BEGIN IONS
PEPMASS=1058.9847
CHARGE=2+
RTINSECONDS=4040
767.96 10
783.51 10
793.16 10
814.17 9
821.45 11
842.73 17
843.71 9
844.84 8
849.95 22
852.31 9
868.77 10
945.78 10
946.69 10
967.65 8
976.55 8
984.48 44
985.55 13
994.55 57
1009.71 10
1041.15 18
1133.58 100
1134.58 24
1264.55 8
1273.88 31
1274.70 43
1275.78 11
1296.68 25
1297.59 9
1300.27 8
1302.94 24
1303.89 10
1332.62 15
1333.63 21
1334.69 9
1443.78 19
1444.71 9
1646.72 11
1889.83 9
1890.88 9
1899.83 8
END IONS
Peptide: VKGNC(+57.02)DFYPEFENEAVAK
Confidence in the match: 90%
Modified residues: carbamidomethylation on C5
Mass error: -1.1 ppm
Bonds covered: 6 of 17
Organism: Staphylococcus aureus
Order not fixed by the main ion series: G3-D6, P9-V16, A17-K18
Ions assigned:
821.45,b_7
945.78,y_16++
984.48,b_8
985.55,b_8 iso1
1009.71,y_17++
1133.58,y_10
1134.58,y_10 iso1
1296.68,y_11
1297.59,y_11 iso1
1443.78,y_12
1444.71,y_12 iso1
1889.83,y_16
1890.88,y_16 iso1
1899.83,b_16

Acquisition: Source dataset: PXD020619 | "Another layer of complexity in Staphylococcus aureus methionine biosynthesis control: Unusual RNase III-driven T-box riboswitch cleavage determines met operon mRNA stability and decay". The sample comes from Staphylococcus aureus subsp. aureus str. Newman. Sample conditions: strain: Newman; material: cells; medium: chemically defined medium without methionine; treatment: methionine addition after methionine deprivation; dose: 10 mM methionine; time: 240 min after methionine addition; method: Orbitrap Elite, label-free. Proteins were subjected to digestion with trypsin. Note that fragmentation was by CID. The fragment scans are low resolution (about ±0.5 m/z).